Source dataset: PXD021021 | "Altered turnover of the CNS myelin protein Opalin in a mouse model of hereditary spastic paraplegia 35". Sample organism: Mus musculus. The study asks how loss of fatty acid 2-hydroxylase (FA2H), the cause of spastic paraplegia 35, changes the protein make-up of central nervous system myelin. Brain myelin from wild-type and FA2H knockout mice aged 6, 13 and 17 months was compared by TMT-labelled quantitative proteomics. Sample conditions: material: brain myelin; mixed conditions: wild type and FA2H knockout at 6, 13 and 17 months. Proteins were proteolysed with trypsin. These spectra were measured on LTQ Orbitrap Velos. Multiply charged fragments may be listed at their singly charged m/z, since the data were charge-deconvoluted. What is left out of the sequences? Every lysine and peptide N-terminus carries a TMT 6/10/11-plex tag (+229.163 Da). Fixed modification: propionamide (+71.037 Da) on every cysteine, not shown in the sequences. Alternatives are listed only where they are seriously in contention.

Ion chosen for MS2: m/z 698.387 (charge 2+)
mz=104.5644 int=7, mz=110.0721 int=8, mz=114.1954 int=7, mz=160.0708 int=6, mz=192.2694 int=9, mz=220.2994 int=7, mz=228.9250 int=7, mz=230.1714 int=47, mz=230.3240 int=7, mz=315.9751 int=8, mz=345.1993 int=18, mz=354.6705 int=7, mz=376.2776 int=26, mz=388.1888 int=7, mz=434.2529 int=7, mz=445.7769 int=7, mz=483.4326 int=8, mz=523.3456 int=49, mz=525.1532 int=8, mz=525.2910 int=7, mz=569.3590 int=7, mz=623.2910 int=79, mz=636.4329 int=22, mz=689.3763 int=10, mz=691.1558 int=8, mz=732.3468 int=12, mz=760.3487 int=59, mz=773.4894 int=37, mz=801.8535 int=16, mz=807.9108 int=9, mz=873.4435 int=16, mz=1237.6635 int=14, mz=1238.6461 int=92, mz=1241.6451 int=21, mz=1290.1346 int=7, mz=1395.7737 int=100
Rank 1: DYDHLFK
Confidence: 0.98
Molecular formula: C60[13C]8H100N12[15N]2O17
Theoretical neutral mass: 1394.7600 Da
Share of listed intensity explained: 61%
Cleavages seen: 5 of 6
Residues whose order the peaks leave open: Y2-D3
What each peak is: 110.0721 (immonium H), 230.1714 (cleaved tag), 345.1993 (b1), 376.2776 (y1), 523.3456 (y2), 623.2910 (b3), 636.4329 (y3), 689.3763 (precursor-H2O++), 760.3487 (b4), 773.4894 (y4), 873.4435 (b5), 1395.7737 (precursor)